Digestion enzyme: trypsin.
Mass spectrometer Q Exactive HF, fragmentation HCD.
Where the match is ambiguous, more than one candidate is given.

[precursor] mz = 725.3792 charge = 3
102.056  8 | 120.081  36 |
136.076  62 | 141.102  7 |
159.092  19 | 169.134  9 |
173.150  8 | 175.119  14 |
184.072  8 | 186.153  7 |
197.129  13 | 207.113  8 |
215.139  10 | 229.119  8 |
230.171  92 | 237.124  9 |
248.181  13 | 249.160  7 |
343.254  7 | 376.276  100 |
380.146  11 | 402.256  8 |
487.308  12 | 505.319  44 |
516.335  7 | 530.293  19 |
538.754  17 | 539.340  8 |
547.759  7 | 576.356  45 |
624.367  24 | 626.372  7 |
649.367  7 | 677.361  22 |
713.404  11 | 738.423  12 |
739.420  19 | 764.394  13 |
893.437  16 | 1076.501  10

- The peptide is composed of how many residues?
  14 residues in total.

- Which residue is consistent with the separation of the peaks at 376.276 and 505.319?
  For a gap of 129.043, the match is glutamate (E), with residue mass 129.043.

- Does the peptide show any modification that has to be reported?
  Yes, it is modified: a TMT 6/10/11-plex tag on the N-terminus and a TMT 6/10/11-plex tag on K14.

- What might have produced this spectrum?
  - (tmt)-WNFSENSVELYAEK(tmt), probability 99%

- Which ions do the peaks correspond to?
  102.06 immonium E; 120.08 immonium F; 136.08 immonium Y; 159.09 immonium W; 229.12 internal VE; 230.17 intact tag; 376.28 y1; 487.31 y2-18; 505.32 y2; 530.29 b2; 576.36 y3; 649.37 a3; 677.36 b3; 739.42 y4; 764.39 b4; 893.44 b5; 1076.50 b7-18

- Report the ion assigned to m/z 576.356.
  The m/z 576.356 peak is y3, meaning the last 3 residues (AEK), charge 1+.

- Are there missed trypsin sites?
  It has none.

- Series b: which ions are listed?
  b2, b3, b4 and b5.

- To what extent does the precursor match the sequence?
  The theoretical m/z is 725.3772, which gives an error of +2.8 ppm.